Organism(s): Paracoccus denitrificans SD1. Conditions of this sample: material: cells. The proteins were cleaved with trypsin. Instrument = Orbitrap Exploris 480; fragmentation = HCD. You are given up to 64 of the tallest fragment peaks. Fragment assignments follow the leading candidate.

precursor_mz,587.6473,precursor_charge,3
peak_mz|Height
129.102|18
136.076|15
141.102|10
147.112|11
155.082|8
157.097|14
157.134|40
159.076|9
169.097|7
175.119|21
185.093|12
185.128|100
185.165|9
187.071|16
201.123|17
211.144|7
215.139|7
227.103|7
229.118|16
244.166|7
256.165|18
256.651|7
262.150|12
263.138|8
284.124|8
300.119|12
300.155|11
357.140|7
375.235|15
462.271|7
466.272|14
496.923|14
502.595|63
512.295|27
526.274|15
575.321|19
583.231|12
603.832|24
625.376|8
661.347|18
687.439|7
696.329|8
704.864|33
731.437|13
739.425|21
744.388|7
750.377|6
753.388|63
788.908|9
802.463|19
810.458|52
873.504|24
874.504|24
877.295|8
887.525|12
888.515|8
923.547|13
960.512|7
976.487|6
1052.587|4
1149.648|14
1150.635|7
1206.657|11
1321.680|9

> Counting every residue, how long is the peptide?
A total of 17 residues.

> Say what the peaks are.
175.12 [y1], 262.15 [y2], 375.24 [y3], 512.30 [y4], 256.65 [y4 2+], 625.38 [y5], 739.43 [y6], 810.46 [y7], 923.55 [y8], 462.27 [y8 2+], 1052.59 [y9], 1149.65 [y10], 575.32 [y10 2+], 1206.66 [y11], 603.83 [y11 2+], 1321.68 [y12], 661.35 [y12 2+], 704.86 [y13 2+], 753.39 [y14 2+], 502.60 [y14 3+], 788.91 [y15 2+], 526.27 [y15 3+], 185.13 [b2], 256.17 [b3], 744.39 [y14-H2O 2+], 157.13 [a2], 141.10 [int(AP-CO)], 155.08 [int(GP)], 157.10 [int(PS-CO)], 169.10 [int(AP)], 185.09 [int(PS)], 201.12 [int(LS)], 227.10 [int(PE)], 284.12 [int(GPE)], 300.12 [int(PSD)], 357.14 [int(PSDG)]

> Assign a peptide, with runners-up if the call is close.
LAAPSDGPEIANLHLSR (0.99)